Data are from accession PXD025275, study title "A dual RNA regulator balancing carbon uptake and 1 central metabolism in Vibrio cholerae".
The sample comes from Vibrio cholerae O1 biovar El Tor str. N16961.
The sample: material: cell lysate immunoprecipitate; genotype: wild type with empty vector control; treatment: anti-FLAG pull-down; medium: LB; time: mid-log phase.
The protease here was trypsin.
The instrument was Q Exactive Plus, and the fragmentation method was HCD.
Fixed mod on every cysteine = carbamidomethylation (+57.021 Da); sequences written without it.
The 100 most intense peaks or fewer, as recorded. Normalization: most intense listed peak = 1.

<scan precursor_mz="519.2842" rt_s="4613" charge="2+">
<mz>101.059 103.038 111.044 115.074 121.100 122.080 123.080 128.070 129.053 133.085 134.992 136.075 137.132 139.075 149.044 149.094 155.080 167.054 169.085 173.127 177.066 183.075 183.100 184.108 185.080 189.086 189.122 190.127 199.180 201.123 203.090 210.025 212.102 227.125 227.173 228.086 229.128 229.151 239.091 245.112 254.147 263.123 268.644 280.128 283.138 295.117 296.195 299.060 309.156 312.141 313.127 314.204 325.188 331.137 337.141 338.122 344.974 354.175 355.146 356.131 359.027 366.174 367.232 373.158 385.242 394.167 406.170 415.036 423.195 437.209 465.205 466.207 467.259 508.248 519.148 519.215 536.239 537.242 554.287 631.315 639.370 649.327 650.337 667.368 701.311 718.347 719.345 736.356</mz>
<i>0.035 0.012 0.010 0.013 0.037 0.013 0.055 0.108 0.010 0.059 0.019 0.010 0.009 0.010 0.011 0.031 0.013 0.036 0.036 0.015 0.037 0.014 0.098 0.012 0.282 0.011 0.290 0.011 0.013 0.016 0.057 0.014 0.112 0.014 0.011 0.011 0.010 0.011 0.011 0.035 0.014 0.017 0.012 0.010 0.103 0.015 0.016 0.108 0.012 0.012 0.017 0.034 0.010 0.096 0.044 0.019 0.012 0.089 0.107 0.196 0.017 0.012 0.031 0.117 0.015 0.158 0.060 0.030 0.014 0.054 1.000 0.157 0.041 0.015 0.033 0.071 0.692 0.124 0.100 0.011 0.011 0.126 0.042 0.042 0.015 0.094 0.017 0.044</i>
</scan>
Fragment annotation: 189.122 is y2; 183.075 is b2; 280.128 is b3; 394.167 is b4; 465.205 is b5; 536.239 is b6; 649.327 is b7; 736.356 is b8; 631.315 is b7-H2O; 718.347 is b8-H2O; 155.080 is a2; 366.174 is a4; 437.209 is a5; 508.248 is a6; 173.127 is int. LS-CO; 184.108 is int. PN-CO; 199.180 is int. LL-CO; 201.123 is int. LS; 212.102 is int. PN; 227.173 is int. LL; 283.138 is int. APN; 296.195 is int. LSL-H2O; 314.204 is int. LSL; 354.175 is int. APNA; 385.242 is int. ALSL; 467.259 is int. PNAAL; 554.287 is int. PNAALS; 190.127 is y2 isotope; 466.207 is b5 isotope; 537.242 is b6 isotope; 719.345 is b8-H2O isotope
Peptide call: (-17.03)-QAPNAALSLLG
Match probability: 99%
Could also be: none close
Mods: cyclisation to pyroglutamate on the N-terminus | Formula: C46H76N12O15 | Theoretical neutral mass: 1036.5553 Da | Matched intensity: 60% | Bond coverage: 8 of 10 | Source protein: Flagellin D (flaD, P0C6C6) | Position in protein: 367-377 | Measured neutral mass: 1036.554 Da | Order taken from the database: Q1-A2, L10-G11